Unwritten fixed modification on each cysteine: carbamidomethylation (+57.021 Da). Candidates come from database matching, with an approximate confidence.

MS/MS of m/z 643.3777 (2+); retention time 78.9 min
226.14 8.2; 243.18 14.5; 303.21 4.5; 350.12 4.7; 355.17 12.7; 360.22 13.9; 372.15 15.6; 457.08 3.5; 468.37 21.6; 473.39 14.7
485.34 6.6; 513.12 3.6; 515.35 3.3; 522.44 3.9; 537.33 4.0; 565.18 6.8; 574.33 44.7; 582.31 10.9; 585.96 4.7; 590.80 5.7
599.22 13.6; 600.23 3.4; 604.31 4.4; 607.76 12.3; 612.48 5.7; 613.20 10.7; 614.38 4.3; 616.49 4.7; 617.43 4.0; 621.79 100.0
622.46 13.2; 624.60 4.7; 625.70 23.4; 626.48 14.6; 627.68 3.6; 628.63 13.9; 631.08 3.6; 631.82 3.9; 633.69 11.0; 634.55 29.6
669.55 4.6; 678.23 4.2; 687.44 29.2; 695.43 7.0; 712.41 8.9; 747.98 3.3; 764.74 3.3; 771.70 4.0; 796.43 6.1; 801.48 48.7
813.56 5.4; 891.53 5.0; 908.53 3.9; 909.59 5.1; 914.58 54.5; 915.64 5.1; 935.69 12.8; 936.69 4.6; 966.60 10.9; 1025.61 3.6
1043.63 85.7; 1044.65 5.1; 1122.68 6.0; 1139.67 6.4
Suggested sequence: AK[+43.0058]ELNLTLGGVK
Assignment confidence: 0.85
Next best: [+43.0058]-AKELNLTLGGVK (prob. 0.05)
Mods: carbamylation on K2 | Chemical formula: C56H100N16O18 | Theoretical neutral mass: 1284.7402 Da | Explained intensity: 63% | Backbone bonds with an ion: 10 of 11 | Neutral mass: 1284.741 Da
Ions assigned for the first candidate: 303.21 is y3, 360.22 is y4, 473.39 is y5, 574.33 is y6, 687.44 is y7, 801.48 is y8, 914.58 is y9, 1043.63 is y10, 522.44 is y10^2+, 607.76 is y11^2+, 243.18 is b2, 372.15 is b3, 485.34 is b4, 599.22 is b5, 712.41 is b6, 813.56 is b7, 1139.67 is b11, 1025.61 is y10-H2O, 226.14 is b2-NH3, 355.17 is b3-NH3, 468.37 is b4-NH3, 582.31 is b5-NH3, 695.43 is b6-NH3, 796.43 is b7-NH3, 908.53 is b8-H2O, 909.59 is b8-NH3, 966.60 is b9-NH3, 1122.68 is b11-NH3, 634.55 is precursor-H2O^2+, 600.23 is b5 iso1, 915.64 is y9 iso1, 1044.65 is y10 iso1

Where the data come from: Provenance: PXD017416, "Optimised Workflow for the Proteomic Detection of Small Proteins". The specimen is from Bacillus subtilis subsp. subtilis str. 168. Protease for the digest: trypsin. Precursor fragmentation: CID. Fragments were measured at unit resolution, so match them within 0.5 m/z.